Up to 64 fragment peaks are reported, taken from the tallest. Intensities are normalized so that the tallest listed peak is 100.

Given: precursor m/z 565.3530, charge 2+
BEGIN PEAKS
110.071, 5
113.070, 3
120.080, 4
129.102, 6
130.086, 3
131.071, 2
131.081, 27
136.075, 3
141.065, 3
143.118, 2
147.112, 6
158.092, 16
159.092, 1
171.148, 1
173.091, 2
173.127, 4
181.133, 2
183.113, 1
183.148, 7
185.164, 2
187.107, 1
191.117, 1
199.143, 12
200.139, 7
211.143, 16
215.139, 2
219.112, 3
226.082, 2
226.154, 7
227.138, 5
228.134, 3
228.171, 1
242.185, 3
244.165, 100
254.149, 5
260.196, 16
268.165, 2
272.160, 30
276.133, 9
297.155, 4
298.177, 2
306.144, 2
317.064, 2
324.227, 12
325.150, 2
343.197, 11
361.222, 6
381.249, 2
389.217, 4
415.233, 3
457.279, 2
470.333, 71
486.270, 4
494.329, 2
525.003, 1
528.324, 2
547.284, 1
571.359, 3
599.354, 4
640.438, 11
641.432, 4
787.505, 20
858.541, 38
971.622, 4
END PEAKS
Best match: [+57.0215]-TLAFGIPIIK
Confidence in the match: 85%
Competing matches: n/a
PTMs: carbamidomethylation on the N-terminus | Precursor error: +0.7 ppm | Share of listed intensity explained: 77% | Precursor neutral mass: 1128.691 Da | Residues the ladder does not order: P7-I8
What each peak is: Imm-F at 120.080; y1-18 at 129.102; y1-17 at 130.086; a1 at 131.081; y1 at 147.112; internal IP-28 at 183.148; internal AF-28 at 191.117; internal IP at 211.143; internal AF at 219.112; y2-18 at 242.185; a2 at 244.165; b2-18 at 254.149; y2 at 260.196; internal GIP at 268.165; b2 at 272.160; internal AFG at 276.133; internal IPI at 324.227; b3 at 343.197; internal GIPI at 381.249; internal LAFG at 389.217; internal FGIP at 415.233; y4 at 470.333; b5 at 547.284; y6 at 640.438; y7 at 787.505; y8 at 858.541; y9 at 971.622

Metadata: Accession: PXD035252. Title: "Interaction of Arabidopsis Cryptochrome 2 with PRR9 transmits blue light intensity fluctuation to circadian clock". Sample from Arabidopsis thaliana. Recorded for this sample: genotype: PRR9:PRR9-GFP transgenic; material: seedlings; treatment: blue light 40 µmol m-2 s-1; time: 5 h blue light from ZT0 (ZT5); medium: MS medium with 3% sucrose; extract: GFP-Trap immunoprecipitation of PRR9-GFP, on-bead trypsin digest. The enzyme used for digestion was trypsin. Data were collected with HCD fragmentation on Orbitrap Fusion Lumos.